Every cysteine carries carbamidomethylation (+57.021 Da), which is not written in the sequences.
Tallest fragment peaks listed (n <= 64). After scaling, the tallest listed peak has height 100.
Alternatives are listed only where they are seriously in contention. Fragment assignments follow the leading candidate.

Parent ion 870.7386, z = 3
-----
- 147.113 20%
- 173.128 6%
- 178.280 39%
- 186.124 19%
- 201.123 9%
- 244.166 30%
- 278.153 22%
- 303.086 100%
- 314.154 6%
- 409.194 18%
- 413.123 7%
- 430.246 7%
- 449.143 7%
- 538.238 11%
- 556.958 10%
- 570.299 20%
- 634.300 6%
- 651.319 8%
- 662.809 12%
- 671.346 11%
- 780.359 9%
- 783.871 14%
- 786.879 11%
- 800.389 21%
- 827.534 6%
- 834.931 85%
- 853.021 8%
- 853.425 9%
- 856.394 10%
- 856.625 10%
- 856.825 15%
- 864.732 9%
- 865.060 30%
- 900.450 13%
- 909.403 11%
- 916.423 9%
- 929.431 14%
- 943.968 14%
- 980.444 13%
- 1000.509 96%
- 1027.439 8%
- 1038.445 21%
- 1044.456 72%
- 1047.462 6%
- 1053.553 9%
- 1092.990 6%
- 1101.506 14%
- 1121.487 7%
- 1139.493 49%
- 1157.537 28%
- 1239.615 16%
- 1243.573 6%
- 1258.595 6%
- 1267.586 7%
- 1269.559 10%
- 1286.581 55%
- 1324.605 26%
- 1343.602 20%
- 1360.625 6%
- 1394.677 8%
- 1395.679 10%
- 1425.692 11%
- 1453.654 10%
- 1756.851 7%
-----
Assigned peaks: 147.113 (y1 +K), 278.153 (y2 +M), 409.194 (y3 +M), 538.238 (y4 +E), 651.319 (y5 +I), 780.359 (y6 +E), 909.403 (y7 +E), 1038.445 (y8 +E), 1139.493 (y9 +T), 1267.586 (y10 +K), 634.300 (y10(2+)), 1324.605 (y11 +G), 662.809 (y11(2+)), 1453.654 (y12 +E), 783.871 (y13(2+) +L), 570.299 (b4), 671.346 (b5 +T), 800.389 (b6 +E), 929.431 (b7 +E), 1044.456 (b8 +D), 1157.537 (b9 +L), 1286.581 (b10 +E), 1343.602 (b11 +G), 786.879 (b13(2+) +KT), 980.444 (b16(2+) +EEE), 1101.506 (b18(2+) +IE), 1121.487 (y9-18), 1027.439 (b8-17), 1269.559 (b10-17), 1092.990 (b18-17(2+)), 1258.595 (a10), 864.732 (p-18(3+)), 865.060 (p-17(3+)), 186.124 (int(GK))
Peptide call: (+43.01)-ERQITEEDLEGKTEEEIEMMK
Match probability: 55%
Other candidates: another sequence or form (confidence 45%)
Measured neutral mass: 2609.194 Da

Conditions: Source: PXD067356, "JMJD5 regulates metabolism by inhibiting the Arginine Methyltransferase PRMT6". The study covers Homo sapiens and Mus musculus. Experimental condition: genotype: JMJD5 catalytically dead mutant. The digestion used trypsin. Data were collected with HCD fragmentation on Orbitrap Fusion Lumos.